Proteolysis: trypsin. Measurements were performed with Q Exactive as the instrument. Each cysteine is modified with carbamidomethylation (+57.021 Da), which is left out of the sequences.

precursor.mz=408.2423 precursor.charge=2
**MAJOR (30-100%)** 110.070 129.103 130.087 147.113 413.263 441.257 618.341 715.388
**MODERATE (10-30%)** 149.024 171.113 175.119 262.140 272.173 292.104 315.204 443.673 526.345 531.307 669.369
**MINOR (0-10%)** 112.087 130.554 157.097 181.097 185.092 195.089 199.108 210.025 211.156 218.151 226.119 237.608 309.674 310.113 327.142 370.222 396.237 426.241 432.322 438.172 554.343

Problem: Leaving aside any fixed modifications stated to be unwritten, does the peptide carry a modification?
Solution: Modifications to report: none.

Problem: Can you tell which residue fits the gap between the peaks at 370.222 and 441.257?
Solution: The gap equals 71.035 and corresponds to alanine (A), which has a residue mass of 71.037.

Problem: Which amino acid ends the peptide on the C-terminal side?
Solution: K (lysine).

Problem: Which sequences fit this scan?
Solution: RVNALDK (0.90)

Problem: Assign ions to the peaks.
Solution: imm. R-NH3 at 112.09, y1-H2O at 129.10, y1-NH3 at 130.09, y1 at 147.11, y2 at 262.14, b3 at 370.22, a4 at 413.26, b4 at 441.26, a5 at 526.35, b5 at 554.34, b6 at 669.37

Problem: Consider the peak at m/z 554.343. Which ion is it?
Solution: Peak m/z 554.343 -> b5: the first 5 residues (RVNAL), charge 1+.

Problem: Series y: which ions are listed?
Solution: y1 and y2.

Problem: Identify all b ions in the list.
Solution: b3, b4, b5 and b6.